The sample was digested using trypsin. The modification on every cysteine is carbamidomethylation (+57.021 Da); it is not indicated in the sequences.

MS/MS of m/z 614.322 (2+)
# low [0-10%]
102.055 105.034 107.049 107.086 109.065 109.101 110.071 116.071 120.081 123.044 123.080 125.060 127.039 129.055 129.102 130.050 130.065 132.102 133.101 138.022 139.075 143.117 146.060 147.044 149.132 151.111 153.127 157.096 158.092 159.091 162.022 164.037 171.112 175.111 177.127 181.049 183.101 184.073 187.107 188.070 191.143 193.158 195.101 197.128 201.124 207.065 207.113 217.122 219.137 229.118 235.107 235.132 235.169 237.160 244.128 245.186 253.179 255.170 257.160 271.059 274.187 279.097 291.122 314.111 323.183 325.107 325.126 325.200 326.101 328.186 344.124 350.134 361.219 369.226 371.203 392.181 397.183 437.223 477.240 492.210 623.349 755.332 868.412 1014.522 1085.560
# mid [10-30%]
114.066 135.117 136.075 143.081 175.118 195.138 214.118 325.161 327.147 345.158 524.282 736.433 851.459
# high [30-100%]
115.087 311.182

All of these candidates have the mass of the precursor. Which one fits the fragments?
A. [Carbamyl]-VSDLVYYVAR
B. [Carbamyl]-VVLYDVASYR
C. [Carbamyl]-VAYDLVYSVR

C fits best. Number of matched b and y ions: 3 for A, 3 for B and 12 for C.

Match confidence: probable
Ion assignments:
115.087 a1
136.075 imm. Y
143.081 b1
158.092 y1-NH3
175.118 y1
214.118 b2
257.160 y2-NH3
274.187 y2
328.186 internal DLV
350.134 internal AYD
361.219 y3
392.181 internal YDL
492.210 b4
524.282 y4
623.349 y5
736.433 y6
851.459 y7
1014.522 y8
1085.560 y9